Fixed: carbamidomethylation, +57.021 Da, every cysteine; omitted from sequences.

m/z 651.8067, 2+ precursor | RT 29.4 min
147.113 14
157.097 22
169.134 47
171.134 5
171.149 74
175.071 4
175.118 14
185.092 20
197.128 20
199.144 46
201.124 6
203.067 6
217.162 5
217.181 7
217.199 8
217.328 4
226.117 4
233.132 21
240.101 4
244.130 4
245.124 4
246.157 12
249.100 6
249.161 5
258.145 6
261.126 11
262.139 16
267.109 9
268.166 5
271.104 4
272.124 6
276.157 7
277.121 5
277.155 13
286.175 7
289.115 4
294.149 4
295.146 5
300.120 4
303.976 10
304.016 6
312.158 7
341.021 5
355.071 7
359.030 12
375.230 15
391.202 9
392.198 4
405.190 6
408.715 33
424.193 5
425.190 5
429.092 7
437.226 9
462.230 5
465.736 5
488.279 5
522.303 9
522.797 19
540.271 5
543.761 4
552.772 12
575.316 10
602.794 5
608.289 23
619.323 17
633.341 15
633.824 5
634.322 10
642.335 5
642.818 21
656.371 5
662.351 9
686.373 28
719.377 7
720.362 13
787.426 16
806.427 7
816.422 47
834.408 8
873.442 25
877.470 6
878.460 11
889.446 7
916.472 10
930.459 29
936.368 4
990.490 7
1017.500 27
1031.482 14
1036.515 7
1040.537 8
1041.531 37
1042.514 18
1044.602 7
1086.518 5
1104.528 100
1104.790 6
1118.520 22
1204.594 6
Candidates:
1. SPSDETPALEEK - very high
Modified residues: none | Elemental formula: C54H87N13O24 | Calculated mass: 1301.5987 Da | Mass error: +0.1 ppm | Cleavages seen: 9 of 11 | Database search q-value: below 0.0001 | Taxon: Bos taurus | Residues whose order the peaks leave open: P7-L9
Peak assignments: {"147.113": "y1", "276.157": "y2", "405.190": "y3", "686.373": "y6", "787.426": "y7", "916.472": "y8", "1031.482": "y9", "1118.520": "y10", "608.289": "y11^2+", "185.092": "b2", "272.124": "b3", "258.145": "y2-18", "157.097": "a2", "244.130": "a3"}

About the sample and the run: Source organism: Bos taurus. Sample details: material: testes parenchyma. The peptides result from digestion with trypsin. The peptide ions were fragmented by HCD; the mass spectrometer was Q Exactive.